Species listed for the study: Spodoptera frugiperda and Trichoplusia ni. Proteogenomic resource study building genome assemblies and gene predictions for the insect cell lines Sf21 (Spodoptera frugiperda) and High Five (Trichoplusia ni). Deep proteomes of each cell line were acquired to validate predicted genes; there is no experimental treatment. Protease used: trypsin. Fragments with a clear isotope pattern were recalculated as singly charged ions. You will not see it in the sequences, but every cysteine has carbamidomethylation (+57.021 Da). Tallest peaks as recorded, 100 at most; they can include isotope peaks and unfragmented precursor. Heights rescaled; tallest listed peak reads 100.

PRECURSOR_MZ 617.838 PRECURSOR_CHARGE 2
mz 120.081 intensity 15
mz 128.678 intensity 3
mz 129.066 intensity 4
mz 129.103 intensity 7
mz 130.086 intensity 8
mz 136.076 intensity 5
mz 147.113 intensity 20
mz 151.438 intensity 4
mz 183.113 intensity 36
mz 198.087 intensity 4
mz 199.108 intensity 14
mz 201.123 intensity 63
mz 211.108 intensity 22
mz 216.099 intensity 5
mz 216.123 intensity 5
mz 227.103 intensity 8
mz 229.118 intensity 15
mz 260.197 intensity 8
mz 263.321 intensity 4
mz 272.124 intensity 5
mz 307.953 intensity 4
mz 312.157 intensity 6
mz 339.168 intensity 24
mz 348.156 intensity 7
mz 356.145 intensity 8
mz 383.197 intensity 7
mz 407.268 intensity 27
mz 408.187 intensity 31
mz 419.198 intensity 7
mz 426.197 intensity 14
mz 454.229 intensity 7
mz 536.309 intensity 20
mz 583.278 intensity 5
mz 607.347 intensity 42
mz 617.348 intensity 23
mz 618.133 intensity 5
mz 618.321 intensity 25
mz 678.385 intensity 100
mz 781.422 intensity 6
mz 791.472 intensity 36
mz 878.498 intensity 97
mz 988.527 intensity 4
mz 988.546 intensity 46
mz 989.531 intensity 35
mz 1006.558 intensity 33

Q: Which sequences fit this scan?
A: EVQSLAAEFLK
How sure: 0.99

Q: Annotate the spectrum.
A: 147.113: y1 | 260.197: y2 | 407.268: y3 | 536.309: y4 | 607.347: y5 | 678.385: y6 | 791.472: y7 | 878.498: y8 | 1006.558: y9 | 229.118: b2 | 129.103: y1-H2O | 130.086: y1-NH3 | 988.546: y9-H2O | 989.531: y9-NH3 | 211.108: b2-H2O | 339.168: b3-H2O | 426.197: b4-H2O | 201.123: a2 | 198.087: QS-H2O internal | 216.099: QS internal | 272.124: AAE internal | 348.156: AEF internal | 120.081: immonium F

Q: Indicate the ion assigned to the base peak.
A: Ion y6 is the peak at m/z 678.385: the last 6 residues (AAEFLK), charge 1+.

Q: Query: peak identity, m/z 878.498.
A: m/z 878.498 is assigned as y8, that is, the last 8 residues (SLAAEFLK), charge 1+.

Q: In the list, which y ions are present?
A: y1, y2, y3, y4, y5, y6, y7, y8 and y9.

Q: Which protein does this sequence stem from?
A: RNA helicase (LOC118273073, A0A9R0D9X5, Spodoptera frugiperda), residues 299 to 309; number of other genes with the same peptide: 1.